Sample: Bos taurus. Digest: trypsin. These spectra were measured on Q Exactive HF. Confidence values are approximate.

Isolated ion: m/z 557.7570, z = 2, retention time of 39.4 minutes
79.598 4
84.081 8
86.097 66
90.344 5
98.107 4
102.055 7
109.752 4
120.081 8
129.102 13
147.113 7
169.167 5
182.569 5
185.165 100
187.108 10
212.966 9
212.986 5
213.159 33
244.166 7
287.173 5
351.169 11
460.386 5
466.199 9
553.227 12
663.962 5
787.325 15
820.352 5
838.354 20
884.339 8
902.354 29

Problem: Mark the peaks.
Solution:
* 147.113 = y1+ +K
* 351.169 = y3+ +GM[Oxidation]
* 466.199 = y4+ +N[Deamidated]
* 553.227 = y5+ +S
* 787.325 = y7+ +SF
* 902.354 = y8+ +D
* 213.159 = b2+ +VL
* 129.102 = y1-H2O+
* 287.173 = y3-CH4SO+
* 838.354 = y8-CH4SO+
* 884.339 = y8-H2O+
* 185.165 = a2+
* 84.081 = Imm-K-NH3
* 86.097 = Imm-L/I
* 120.081 = Imm-F

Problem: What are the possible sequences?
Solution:
  VLDSFSN[Deamidated]GM[Oxidation]K (firm, 98%)

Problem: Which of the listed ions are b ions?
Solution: b2.

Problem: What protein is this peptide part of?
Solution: Hemoglobin subunit beta (HBB, P02070), residues 66 to 75.